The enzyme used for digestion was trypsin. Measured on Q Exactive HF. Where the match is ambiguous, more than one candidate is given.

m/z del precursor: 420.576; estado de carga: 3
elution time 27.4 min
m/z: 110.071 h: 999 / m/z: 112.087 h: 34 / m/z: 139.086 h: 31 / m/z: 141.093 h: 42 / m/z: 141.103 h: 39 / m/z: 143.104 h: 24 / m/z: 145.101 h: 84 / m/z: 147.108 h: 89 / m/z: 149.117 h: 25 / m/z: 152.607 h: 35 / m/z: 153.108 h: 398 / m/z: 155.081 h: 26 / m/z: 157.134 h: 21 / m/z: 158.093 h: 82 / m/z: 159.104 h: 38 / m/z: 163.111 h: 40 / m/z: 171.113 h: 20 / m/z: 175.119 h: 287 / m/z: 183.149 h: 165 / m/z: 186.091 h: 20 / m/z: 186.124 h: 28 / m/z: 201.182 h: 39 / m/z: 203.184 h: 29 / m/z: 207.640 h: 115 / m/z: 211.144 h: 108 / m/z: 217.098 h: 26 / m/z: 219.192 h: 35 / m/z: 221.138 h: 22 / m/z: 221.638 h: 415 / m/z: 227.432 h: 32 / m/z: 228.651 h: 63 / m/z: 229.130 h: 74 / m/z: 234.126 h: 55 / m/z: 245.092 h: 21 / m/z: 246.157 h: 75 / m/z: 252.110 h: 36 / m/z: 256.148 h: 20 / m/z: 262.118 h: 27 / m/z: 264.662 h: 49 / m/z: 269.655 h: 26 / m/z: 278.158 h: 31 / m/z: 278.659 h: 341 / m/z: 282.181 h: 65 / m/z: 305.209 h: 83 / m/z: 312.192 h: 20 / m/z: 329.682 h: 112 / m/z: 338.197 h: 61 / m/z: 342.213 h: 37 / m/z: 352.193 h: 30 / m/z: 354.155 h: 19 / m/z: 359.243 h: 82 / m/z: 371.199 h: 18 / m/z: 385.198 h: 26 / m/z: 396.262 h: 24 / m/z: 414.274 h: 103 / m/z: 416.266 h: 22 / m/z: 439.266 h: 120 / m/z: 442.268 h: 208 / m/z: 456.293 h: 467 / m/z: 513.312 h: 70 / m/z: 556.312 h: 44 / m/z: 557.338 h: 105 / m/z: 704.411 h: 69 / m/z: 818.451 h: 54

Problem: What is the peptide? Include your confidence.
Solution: [iTRAQ8plex]-HNFTPLAR
Probability: 0.99

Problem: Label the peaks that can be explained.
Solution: H immonium at 110.071; R-NH3 immonium at 112.087; y1-NH3 at 158.093; y1 at 175.119; int(PL-CO) at 183.149; int(PL) at 211.144; b1(2+) at 221.638; y4(2+) at 228.651; y2-NH3 at 229.130; int(NF-CO) at 234.126; y2 at 246.157; int(NF) at 262.118; b2-H2O(2+) at 269.655; b2(2+) at 278.659; int(PLA) at 282.181; int(TPL) at 312.192; y3-NH3 at 342.213; b3(2+) at 352.193; y3 at 359.243; a1 at 414.274; y4-NH3 at 439.266; b1 at 442.268; y4 at 456.293; b2 at 556.312; y5 at 557.338; y6 at 704.411; y7 at 818.451

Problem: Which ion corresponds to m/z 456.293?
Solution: m/z: 456.293 | Ion: y4 | Description: the last 4 residues (PLAR), charge 1+